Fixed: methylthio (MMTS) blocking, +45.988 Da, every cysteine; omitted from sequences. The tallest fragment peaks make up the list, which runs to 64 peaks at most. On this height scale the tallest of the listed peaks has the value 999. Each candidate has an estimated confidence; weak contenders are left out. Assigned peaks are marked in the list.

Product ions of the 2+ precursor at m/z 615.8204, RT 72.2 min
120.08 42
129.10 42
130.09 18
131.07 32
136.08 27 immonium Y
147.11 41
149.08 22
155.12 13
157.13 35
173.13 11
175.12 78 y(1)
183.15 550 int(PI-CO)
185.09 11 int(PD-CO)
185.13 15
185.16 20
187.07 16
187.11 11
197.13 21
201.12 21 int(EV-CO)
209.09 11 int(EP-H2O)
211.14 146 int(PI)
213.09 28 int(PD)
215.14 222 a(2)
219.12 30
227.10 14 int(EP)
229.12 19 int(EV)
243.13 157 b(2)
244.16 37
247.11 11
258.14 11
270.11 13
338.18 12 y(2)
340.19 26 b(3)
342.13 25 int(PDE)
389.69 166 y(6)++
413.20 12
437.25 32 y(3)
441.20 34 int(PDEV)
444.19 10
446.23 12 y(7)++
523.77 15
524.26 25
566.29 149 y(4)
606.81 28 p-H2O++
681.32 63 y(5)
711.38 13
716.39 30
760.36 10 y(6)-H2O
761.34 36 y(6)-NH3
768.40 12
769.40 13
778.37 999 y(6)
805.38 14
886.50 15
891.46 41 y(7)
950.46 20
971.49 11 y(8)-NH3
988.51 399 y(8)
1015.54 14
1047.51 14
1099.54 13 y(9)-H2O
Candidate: LEPIPDEVYR
P(correct): 0.99
Formula: C56H87N13O18 | Explained intensity: 84% | Termini: one end was not made by the enzyme

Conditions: The sample originates from Marchantia polymorpha. Digestion: trypsin. Tandem mass spectra were obtained on Orbitrap Exploris 480 by means of HCD fragmentation.